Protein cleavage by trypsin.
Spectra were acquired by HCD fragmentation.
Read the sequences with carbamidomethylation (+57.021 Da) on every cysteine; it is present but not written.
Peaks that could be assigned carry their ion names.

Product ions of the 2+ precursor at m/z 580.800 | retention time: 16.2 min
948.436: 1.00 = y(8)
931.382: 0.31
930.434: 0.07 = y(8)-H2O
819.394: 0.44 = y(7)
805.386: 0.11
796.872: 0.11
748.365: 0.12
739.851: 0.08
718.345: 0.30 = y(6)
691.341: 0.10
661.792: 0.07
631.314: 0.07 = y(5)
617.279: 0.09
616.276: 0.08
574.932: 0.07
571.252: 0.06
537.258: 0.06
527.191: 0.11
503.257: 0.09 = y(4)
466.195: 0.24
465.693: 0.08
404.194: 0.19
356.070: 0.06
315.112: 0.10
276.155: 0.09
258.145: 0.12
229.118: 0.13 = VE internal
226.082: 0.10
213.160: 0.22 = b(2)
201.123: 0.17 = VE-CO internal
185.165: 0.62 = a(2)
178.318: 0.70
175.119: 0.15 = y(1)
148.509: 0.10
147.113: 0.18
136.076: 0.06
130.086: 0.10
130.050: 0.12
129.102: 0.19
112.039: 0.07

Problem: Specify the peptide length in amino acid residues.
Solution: Peptide length = 10 residues.

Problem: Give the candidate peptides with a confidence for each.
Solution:
* LVETSQVNDR: 99%

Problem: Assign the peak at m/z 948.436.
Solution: Assignment for m/z 948.436: y(8), i.e. the last 8 residues (ETSQVNDR), charge 1+.

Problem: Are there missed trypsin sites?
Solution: No missed sites.

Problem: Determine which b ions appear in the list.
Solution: b2.